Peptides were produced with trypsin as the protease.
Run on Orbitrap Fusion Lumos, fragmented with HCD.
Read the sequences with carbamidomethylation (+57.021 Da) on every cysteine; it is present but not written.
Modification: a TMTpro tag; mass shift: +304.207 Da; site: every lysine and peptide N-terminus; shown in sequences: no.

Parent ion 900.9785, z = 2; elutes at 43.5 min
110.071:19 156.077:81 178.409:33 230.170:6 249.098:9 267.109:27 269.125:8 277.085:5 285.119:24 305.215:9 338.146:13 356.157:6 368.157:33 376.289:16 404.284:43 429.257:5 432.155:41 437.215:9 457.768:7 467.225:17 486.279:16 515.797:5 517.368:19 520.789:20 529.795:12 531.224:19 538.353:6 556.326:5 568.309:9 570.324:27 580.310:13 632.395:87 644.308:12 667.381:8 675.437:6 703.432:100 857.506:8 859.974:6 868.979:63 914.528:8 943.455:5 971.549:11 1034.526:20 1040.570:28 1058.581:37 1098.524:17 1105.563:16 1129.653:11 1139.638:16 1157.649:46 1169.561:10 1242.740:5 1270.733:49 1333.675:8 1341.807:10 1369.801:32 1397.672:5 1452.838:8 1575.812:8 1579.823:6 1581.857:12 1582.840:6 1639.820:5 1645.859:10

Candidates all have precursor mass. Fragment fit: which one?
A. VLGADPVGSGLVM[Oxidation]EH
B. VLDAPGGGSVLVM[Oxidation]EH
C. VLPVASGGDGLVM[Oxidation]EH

Candidate B. A count of matched b and y ions gives 13 for A, 19 for B and 12 for C.

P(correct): 99%
Peak identities:
- 110.071: imm(H)
- 156.077: y1
- 267.109: y2-H2O
- 269.125: internal PGGG
- 277.085: internal M[Oxidation]E
- 285.119: y2
- 305.215: cleaved tag
- 356.157: internal PGGGS
- 368.157: y3-CH4SO
- 376.289: a1
- 404.284: b1
- 432.155: y3
- 467.225: y4-CH4SO
- 517.368: b2
- 531.224: y4
- 580.310: y5-CH4SO
- 632.395: b3
- 644.308: y5
- 675.437: a4
- 703.432: b4
- 857.506: b6
- 868.979: precursor-CH4SO++
- 914.528: b7
- 971.549: b8
- 1034.526: y11-CH4SO
- 1040.570: b9-H2O
- 1058.581: b9
- 1098.524: y11
- 1105.563: y12-CH4SO
- 1129.653: a10
- 1139.638: b10-H2O
- 1157.649: b10
- 1169.561: y12
- 1242.740: a11
- 1270.733: b11
- 1333.675: y14-CH4SO
- 1341.807: a12
- 1369.801: b12
- 1397.672: y14
- 1452.838: b13-CH4SO